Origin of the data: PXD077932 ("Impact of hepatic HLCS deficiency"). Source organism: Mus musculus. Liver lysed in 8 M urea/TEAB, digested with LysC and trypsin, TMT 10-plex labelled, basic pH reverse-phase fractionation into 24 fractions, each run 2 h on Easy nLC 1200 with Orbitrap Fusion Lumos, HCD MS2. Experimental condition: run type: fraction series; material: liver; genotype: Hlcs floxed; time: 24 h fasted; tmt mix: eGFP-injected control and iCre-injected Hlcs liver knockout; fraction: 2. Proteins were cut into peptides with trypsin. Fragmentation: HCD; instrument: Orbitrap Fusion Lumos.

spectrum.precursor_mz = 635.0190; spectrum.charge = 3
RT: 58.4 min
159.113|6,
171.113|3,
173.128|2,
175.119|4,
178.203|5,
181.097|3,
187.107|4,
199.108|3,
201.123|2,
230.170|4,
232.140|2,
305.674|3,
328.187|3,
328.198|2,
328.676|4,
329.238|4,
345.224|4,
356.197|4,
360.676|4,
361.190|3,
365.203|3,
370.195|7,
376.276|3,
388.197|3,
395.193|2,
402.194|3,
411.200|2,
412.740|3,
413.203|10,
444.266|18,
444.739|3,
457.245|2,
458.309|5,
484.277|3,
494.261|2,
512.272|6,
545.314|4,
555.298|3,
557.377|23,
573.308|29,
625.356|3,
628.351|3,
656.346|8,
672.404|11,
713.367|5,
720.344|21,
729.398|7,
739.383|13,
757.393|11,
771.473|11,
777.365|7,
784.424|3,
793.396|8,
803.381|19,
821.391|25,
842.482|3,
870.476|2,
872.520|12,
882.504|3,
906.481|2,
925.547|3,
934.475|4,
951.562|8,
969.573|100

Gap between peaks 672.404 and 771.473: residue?
The gap equals 99.069 and corresponds to valine (V), which has a residue mass of 99.068.

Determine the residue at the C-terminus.
R = arginine.

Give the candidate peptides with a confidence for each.
(tmt)-VDEM(ox)TIPTVDVILGR
Confidence in the match: 0.99

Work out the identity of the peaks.
internal-LG at 171.113 | internal-TV-CO at 173.128 | y1 at 175.119 | internal-PT-H2O at 181.097 | internal-PT at 199.108 | internal-TV at 201.123 | tag ion at 230.170 | y2 at 232.140 | internal-DVI at 328.187 | y3-NH3 at 328.198 | b1 at 329.238 | y3 at 345.224 | internal-PTVD at 413.203 | b2 at 444.266 | y4 at 458.309 | internal-PTVDV at 512.272 | a3 at 545.314 | b3-H2O at 555.298 | y5 at 557.377 | b3 at 573.308 | internal-PTVDVI at 625.356 | b4-CH4SO at 656.346 | y6 at 672.404 | b4 at 720.344 | b5-CH4SO at 757.393 | y7 at 771.473 | a5 at 793.396 | b5-H2O at 803.381 | b5 at 821.391 | b6-CH4SO at 870.476 | y8 at 872.520 | a6 at 906.481 | b6 at 934.475 | y9-H2O at 951.562 | y9 at 969.573

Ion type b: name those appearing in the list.
b1, b2, b3, b4, b5 and b6.